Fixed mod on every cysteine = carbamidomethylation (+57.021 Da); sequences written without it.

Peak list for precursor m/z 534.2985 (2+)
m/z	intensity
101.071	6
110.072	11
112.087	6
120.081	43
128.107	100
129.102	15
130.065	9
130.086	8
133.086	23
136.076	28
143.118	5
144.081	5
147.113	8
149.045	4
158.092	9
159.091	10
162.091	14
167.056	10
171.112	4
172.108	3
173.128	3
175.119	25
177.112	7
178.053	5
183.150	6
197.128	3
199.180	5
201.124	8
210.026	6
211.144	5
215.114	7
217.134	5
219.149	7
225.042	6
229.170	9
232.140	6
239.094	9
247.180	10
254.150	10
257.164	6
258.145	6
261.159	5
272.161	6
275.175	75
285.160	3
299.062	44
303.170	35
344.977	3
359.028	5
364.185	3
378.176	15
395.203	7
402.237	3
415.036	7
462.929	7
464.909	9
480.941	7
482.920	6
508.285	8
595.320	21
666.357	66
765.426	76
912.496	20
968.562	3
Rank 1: [Acetyl]-IFVASLYGR
Certainty: 0.99
Modifications: acetylation on the N-terminus; Molecular formula: C51H78N12O13; Mass error: +1.2 ppm; Source protein: Dynein axonemal heavy chain 8 (DNAH8, Q96JB1); Protein's organism: Homo sapiens; Neutral mass: 1066.582 Da
Peak annotations: {"y1": 175.119, "y2": 232.140, "y3": 395.203, "y4": 508.285, "y5": 595.320, "y6": 666.357, "y7": 765.426, "y8": 912.496, "b2": 303.170, "b3": 402.237, "y1-NH3": 158.092, "y2-NH3": 215.114, "y3-NH3": 378.176, "b2-H2O": 285.160, "a1": 128.107, "a2": 275.175, "VA-CO internal": 143.118, "VA internal": 171.112, "SL-CO internal": 173.128, "SL internal": 201.124, "ASL-H2O internal": 254.150, "VAS internal": 258.145, "ASL internal": 272.161, "SLY internal": 364.185, "imm. R-NH3": 112.087, "imm. F": 120.081, "imm. Y": 136.076}

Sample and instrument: Sample origin: Homo sapiens. Conditions of this sample: material: ejaculated spermatozoa. Proteins were cut into peptides with trypsin. Precursor fragmentation: HCD.